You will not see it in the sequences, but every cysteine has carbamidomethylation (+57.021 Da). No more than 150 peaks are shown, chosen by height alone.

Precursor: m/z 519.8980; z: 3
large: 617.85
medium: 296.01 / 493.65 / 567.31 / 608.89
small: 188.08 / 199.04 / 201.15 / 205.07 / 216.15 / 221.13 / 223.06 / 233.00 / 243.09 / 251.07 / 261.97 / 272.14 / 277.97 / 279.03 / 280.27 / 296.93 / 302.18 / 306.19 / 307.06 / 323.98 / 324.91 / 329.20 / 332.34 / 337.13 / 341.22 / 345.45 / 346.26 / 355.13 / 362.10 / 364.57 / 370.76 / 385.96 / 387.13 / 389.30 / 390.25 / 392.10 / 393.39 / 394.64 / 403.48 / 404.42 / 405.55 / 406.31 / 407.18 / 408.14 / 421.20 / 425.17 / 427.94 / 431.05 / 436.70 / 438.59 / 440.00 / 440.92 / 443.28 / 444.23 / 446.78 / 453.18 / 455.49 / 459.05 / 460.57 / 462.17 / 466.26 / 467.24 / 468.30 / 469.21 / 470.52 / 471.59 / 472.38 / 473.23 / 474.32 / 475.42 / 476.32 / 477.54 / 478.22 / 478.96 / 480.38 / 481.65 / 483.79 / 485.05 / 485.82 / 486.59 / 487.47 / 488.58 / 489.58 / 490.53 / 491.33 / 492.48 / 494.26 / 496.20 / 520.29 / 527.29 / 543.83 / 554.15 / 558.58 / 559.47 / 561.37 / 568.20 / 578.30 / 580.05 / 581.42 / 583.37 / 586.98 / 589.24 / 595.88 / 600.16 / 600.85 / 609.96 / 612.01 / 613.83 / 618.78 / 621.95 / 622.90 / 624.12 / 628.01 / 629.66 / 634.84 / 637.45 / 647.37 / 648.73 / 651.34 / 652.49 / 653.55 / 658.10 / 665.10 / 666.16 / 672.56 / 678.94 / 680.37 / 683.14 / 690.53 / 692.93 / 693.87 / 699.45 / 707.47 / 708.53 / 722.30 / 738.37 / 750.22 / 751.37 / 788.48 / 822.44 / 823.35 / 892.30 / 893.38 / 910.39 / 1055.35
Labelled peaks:
y_4^2 243.09
a_2 296.01
b_2 323.98
y_7^2 393.39
b_3 425.17
y_8^2 436.70
y_9^2 493.65
y_10^2 567.31
y_11-H2O^2 608.89
y_11^2 617.85
y_12^2 699.45
Top hit: CYTFNSGQDGRPR (99%)
Formula: C64H96N22O22S
Precursor mass error: -4.4 ppm
Backbone bonds with an ion: 7 of 12
Neutral mass: 1556.672 Da

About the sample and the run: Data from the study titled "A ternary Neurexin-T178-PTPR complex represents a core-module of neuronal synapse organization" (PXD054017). The study covers Mus musculus and Rattus norvegicus. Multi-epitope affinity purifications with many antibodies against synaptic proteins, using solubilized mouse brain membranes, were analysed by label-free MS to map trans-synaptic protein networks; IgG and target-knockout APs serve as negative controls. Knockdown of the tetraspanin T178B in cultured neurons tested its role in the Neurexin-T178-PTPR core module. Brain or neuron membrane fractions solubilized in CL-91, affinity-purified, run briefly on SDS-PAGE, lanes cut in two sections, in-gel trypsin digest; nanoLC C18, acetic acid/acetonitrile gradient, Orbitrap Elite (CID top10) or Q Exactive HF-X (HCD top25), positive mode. Sample details: material: brain membrane fraction; treatment: affinity purification with anti-PTPRS; method: Orbitrap Elite, CID top10. The protease here was trypsin. The technique used to fragment the peptides was CID. Fragment m/z values are accurate only to about 0.5.